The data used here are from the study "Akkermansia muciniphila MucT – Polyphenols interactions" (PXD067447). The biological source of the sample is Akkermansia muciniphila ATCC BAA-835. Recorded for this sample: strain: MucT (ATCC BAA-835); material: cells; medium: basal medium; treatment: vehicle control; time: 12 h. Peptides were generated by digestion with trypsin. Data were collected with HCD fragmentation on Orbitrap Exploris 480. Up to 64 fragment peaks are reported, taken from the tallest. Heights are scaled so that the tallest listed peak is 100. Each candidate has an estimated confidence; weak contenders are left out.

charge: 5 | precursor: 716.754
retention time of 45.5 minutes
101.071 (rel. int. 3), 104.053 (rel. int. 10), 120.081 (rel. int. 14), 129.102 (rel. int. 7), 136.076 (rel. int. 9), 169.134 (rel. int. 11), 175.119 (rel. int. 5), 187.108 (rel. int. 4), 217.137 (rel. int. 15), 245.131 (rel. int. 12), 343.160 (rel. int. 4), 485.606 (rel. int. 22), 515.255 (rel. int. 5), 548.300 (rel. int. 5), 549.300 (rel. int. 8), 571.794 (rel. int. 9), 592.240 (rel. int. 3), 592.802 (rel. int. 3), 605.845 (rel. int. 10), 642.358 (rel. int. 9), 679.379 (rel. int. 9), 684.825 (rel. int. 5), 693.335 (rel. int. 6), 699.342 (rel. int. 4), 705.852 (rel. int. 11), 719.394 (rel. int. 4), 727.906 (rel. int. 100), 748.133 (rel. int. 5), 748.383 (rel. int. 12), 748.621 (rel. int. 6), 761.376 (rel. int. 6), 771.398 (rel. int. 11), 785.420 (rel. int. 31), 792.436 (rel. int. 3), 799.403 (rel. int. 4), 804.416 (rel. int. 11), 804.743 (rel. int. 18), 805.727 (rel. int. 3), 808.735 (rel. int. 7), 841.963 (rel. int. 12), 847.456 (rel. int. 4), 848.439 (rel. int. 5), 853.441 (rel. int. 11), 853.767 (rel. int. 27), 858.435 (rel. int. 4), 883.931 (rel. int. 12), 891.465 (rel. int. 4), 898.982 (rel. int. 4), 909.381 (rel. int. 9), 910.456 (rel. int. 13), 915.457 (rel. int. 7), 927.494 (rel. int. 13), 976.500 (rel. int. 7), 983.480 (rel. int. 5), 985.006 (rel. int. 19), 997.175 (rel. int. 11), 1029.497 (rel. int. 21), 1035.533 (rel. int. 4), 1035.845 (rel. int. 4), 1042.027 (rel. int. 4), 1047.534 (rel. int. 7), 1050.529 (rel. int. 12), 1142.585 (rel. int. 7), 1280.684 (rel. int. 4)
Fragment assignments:
101.071  imm. Q
104.053  imm. M
120.081  imm. F
129.102  y1-H2O
136.076  imm. Y
217.137  a2
245.131  b2
548.300  y5
592.240  b5
592.802  y10(2+)
705.852  y12(2+)
761.376  y13-NH3(2+)
799.403  b14-NH3(2+)
804.416  y21(3+)
804.743  y21(3+) M+1
847.456  y7
853.441  y22(3+)
883.931  y15(2+)
909.381  b8
976.500  y8
983.480  y17(2+)
1047.534  y9
ID: LMMTDPYGIFGIFKAQPMQPEHAEWLAACRK
Estimated confidence: 90%
Elemental formula: C163H247N41O42S4 | Calculated mass: 3578.7335 Da | Intensity explained: 29% | From protein: Sel1 domain protein repeat-containing protein (Amuc_2163, B2UPU2) | Position in protein: 111-141 | Protein's organism: Akkermansia muciniphila | Order taken from the database: L1-M2, M3-D5, P6-G8, G11-K14, A15-Q16, P17-Q19, P20-E21, W25-L26, A27-K31
Probable co-eluting peptide: DLRTGVESGNIQDVMDGNLDPFIEAMLRGHKR (5+, m/z 717.56): y1 175.119, b6 642.358, b7 771.398, b8 858.435, b10 1029.497, b11 1142.585